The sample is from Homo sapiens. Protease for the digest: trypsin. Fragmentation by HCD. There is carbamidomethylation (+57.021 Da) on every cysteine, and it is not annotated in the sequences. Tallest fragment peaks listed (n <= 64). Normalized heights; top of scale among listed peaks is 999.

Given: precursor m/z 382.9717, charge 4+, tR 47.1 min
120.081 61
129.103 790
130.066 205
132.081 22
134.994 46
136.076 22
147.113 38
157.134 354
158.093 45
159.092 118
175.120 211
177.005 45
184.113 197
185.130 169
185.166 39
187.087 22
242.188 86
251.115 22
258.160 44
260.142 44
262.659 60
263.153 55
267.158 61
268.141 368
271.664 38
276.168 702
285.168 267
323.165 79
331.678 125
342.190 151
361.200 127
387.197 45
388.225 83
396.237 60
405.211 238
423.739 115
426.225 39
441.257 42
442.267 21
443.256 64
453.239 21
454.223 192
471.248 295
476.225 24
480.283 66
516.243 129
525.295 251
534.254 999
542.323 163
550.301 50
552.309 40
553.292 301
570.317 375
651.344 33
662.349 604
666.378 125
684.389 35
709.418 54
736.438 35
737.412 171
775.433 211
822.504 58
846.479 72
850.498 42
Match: QRWVLALKEETR
Assignment confidence: 0.99
Calculated mass: 1527.8522 Da | Precursor mass error: +3.6 ppm | Intensity explained: 72% | Bond coverage: 10 of 11
Fragment ions: 157.134 internal LA-CO; 158.093 y1-NH3; 159.092 imm. W; 175.120 y1; 185.130 internal LA; 242.188 internal LK; 258.160 y2-H2O; 267.158 b2-H2O; 268.141 b2-NH3; 276.168 y2; 285.168 b2; 323.165 y5-NH3++; 331.678 y5++; 387.197 y3-H2O; 388.225 y6++; 405.211 y3; 423.739 y7++; 442.267 internal ALKE; 443.256 a3; 453.239 b3-H2O; 454.223 b3-NH3; 471.248 b3; 480.283 y8++; 516.243 y4-H2O; 534.254 y4; 542.323 a4; 552.309 b4-H2O; 553.292 b4-NH3; 570.317 b4; 662.349 y5; 666.378 b5-NH3; 737.412 b6-NH3; 775.433 y6; 846.479 y7; 850.498 b7-NH3